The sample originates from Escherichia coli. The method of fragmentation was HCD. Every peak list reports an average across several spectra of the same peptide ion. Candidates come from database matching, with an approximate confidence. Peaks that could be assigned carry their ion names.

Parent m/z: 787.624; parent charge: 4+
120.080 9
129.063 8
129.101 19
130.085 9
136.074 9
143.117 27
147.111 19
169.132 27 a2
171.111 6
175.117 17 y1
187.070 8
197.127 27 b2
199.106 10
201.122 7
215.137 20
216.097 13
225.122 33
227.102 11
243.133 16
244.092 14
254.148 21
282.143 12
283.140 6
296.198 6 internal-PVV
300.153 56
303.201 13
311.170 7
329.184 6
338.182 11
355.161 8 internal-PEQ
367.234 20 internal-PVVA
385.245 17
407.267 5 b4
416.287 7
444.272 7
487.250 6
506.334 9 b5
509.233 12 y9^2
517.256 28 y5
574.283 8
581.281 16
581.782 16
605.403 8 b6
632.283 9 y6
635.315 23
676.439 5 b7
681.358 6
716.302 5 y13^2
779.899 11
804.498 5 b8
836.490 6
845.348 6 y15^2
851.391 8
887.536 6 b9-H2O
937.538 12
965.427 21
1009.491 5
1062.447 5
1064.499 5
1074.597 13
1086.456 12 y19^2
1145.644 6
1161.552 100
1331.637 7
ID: VPLPVVAQTAPEQQEENNADNRDN[+0.9840]GGMPR
Conf.: highly likely
Intensity explained: 24%
From protein: Ribonuclease E (rne, P21513)
Order not shown by the fragments: V1-P2, L3-P4, T9-A10, P11-Q14, N17-D20, N21-D23, G25-P28